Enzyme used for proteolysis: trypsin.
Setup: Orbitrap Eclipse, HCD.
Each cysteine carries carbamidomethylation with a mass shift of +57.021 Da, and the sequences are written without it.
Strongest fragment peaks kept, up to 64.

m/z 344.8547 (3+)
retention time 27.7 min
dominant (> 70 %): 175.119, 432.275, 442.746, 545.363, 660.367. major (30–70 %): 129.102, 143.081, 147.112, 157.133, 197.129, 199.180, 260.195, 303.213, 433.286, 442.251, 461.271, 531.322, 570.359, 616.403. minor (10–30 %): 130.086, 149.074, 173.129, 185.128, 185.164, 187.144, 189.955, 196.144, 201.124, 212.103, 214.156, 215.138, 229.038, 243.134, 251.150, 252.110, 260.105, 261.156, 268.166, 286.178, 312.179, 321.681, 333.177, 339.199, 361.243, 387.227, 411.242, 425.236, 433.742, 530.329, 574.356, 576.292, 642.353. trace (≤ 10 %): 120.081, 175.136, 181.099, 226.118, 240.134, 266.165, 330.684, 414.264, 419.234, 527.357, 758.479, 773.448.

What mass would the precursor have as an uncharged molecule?
That works out to 1031.542 Da: (m/z − 1.00728) × 3.

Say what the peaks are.
175.119 y1, 303.213 y2, 531.322 y4, 266.165 y4^2, 660.367 y5, 330.684 y5^2, 773.448 y6, 387.227 y6^2, 260.105 b2, 642.353 y5-H2O, 321.681 y5-H2O^2, 442.251 y7-H2O^2, 442.746 y7-NH3^2

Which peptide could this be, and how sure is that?
MQLEVEKR (95%)

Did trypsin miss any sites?
Cleavage did not occur after K7; the total is 1.